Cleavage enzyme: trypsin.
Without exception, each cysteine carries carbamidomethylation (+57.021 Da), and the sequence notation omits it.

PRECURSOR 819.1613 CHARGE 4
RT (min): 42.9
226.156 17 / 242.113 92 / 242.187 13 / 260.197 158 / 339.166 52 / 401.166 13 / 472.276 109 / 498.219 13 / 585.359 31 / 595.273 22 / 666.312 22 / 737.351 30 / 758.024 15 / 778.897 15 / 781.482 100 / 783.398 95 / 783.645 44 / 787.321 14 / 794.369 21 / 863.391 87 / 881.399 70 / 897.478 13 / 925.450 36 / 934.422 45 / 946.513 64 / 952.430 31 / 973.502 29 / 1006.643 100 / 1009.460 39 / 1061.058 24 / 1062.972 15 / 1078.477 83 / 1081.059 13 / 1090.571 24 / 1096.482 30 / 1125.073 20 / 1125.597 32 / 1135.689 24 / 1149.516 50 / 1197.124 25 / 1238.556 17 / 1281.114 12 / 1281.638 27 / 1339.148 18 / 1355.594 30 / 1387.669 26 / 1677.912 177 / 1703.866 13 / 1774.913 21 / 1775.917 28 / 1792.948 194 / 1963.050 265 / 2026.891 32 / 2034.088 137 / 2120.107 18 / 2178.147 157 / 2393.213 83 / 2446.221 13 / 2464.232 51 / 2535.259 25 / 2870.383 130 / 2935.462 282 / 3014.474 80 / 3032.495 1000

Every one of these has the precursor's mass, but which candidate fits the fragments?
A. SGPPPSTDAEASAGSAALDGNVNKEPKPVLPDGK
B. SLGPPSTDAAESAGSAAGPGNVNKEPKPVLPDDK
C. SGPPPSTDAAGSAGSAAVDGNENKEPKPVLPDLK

C. Matched b and y ions stand at 6 for A, 2 for B and 25 for C.

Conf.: 99%
Ions assigned:
ion	m/z
int. PK	226.156
b3	242.113
y2-H2O	242.187
y2	260.197
b4	339.166
int. PSTD	401.166
y4	472.276
int. PPSTD	498.219
y5	585.359
int. PPPSTD	595.273
y7	781.482
b10-H2O	863.391
b10	881.399
y17²⁺	946.513
y18-NH3²⁺	973.502
y9	1006.643
y20²⁺	1061.058
b13-H2O	1078.477
y21-NH3²⁺	1081.059
b13	1096.482
y22²⁺	1125.073
y10	1135.689
y24²⁺	1197.124
b27-NH3²⁺	1238.556
y15	1677.912
y16-H2O	1774.913
y16-NH3	1775.917
y16	1792.948
y18	1963.050
y19	2034.088
y21	2178.147
y24	2393.213
y25-H2O	2446.221
y25	2464.232
y26	2535.259
y30	2935.462
b32	3014.474
y31	3032.495